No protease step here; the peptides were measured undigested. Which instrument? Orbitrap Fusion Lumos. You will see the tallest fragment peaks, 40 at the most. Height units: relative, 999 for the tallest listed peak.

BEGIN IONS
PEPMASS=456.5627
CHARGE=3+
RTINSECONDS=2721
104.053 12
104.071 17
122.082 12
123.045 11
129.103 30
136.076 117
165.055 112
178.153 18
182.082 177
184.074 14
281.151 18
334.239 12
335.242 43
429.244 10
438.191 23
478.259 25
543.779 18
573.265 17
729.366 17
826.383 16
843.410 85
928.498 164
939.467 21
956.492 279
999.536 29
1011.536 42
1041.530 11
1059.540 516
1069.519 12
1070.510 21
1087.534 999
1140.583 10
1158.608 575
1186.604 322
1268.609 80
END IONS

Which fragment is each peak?
182.082 y1, 281.151 y2, 1268.609 y10, 573.265 b5, 729.366 b6, 843.410 b7, 956.492 b8, 1087.534 b9, 1186.604 b10, 826.383 b7-NH3, 939.467 b8-NH3, 1069.519 b9-H2O, 1070.510 b9-NH3, 928.498 a8, 1059.540 a9, 1158.608 a10, 104.053 imm(M), 136.076 imm(Y)

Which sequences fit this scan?
VSDRDRNLMVY
Confidence in the match: near certain
Runners-up: none close

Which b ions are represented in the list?
b5, b6, b7, b8, b9 and b10.